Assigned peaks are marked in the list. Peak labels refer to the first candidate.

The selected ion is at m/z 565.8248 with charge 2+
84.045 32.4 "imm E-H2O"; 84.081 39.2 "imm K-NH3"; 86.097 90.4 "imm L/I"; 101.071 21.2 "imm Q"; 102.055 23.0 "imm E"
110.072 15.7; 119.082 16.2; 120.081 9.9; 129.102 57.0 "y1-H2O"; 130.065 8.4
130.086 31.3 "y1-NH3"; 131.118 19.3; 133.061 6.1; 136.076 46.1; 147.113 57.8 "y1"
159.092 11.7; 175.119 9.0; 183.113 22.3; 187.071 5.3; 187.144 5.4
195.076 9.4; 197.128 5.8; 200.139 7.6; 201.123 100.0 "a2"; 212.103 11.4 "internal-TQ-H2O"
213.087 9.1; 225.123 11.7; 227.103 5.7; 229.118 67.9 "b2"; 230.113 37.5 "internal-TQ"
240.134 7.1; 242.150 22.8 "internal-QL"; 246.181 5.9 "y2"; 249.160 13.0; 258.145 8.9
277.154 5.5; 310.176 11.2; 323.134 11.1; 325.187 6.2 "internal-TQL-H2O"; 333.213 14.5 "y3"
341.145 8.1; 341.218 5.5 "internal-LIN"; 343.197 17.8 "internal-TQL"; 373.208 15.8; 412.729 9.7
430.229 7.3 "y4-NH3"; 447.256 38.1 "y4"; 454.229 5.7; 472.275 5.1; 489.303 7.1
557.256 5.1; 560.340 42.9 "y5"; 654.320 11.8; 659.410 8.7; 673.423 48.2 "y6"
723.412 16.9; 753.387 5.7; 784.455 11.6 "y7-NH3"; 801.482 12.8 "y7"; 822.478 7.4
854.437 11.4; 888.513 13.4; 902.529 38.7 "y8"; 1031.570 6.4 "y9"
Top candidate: VETQLINSVK - firm, 99%
Modified residues: none | Formula: C49H87N13O17 | Theoretical neutral mass: 1129.6343 Da | Share of listed intensity explained: 67% | Observed mass: 1129.635 Da

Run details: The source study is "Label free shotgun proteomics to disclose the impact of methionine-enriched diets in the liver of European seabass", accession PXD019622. The sample material stems from Dicentrarchus labrax. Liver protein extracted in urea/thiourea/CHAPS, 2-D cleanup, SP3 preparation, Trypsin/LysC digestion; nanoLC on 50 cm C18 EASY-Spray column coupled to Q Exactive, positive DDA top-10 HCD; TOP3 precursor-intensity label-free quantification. Sample conditions: material: liver; time: 85 days of feeding. Protein cleavage by trypsin. The instrument in this experiment was Q Exactive.